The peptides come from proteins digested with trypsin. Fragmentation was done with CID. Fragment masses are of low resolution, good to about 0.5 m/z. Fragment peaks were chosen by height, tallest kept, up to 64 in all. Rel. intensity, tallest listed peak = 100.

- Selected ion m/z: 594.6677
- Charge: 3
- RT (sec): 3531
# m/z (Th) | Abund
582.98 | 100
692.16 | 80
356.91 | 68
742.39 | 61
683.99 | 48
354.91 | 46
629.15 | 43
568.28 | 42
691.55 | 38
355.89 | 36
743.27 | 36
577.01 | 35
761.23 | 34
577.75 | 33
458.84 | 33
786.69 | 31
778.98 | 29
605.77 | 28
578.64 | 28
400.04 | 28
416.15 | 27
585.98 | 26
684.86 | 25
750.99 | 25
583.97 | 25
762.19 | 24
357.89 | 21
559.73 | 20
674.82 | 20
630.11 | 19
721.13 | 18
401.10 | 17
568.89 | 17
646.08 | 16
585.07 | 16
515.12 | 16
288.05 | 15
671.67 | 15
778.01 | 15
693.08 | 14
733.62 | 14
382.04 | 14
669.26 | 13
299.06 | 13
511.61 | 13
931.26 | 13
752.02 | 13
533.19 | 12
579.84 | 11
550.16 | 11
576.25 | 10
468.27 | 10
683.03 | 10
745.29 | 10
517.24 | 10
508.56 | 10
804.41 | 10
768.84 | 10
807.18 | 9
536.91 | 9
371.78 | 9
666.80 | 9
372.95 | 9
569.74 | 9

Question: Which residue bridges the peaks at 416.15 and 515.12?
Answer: The residue mass of valine (V) is 99.07, which matches the gap of 98.97.

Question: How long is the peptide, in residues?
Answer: It contains 19 residues.

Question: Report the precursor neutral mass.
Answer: First m/z − 1.00728, then × 3: 1780.981 Da.

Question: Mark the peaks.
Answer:
* 288.05 = y2
* 299.06 = b4
* 400.04 = b5
* 416.15 = y3
* 458.84 = y8++
* 515.12 = y4
* 536.91 = y10++
* 568.28 = b14-H2O++ or a7
* 577.01 = b14++
* 629.15 = y5
* 630.11 = y5 isotope
* 683.99 = b16++
* 692.16 = y14++
* 742.39 = y6 or y15++
* 778.01 = y16++
* 804.41 = b18++

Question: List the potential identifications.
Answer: {"GGLATPVGGGVSSLNVQLR": 0.99}